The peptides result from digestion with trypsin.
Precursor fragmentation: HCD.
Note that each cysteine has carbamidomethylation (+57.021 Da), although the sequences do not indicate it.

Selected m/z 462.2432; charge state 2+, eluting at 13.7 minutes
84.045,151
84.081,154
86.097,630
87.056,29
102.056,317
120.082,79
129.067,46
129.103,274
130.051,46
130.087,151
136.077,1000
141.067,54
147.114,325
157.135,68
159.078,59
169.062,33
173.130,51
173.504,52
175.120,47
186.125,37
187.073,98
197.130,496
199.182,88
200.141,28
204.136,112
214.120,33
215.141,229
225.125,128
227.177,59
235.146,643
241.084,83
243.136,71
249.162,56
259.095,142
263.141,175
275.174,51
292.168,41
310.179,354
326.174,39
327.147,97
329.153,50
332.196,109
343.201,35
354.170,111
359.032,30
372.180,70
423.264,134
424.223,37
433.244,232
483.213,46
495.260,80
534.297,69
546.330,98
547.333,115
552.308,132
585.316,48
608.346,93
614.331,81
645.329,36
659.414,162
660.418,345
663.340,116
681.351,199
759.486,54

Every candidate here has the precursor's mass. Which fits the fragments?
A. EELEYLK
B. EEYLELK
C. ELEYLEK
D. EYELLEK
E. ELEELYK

The answer is E, ELEELYK.

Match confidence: 99%
Peaks accounted for:
147.114	y1
310.179	y2
423.264	y3
552.308	y4
681.351	y5
243.136	b2
372.180	b3
129.103	y1-18
130.087	y1-17
292.168	y2-18
534.297	y4-18
663.340	y5-18
225.125	b2-18
354.170	b3-18
483.213	b4-18
102.056	a1
215.141	a2
241.084	int EE-18
259.095	int EE
84.045	imm(E-18)
84.081	imm(K-17)
86.097	imm(L/I)
136.077	imm(Y)
Likely also present: YVLITGAGK [z=2] - y2 204.136, b2 263.141, y3 275.174, y4 332.196, y5 433.244, y6 546.330, y7 659.414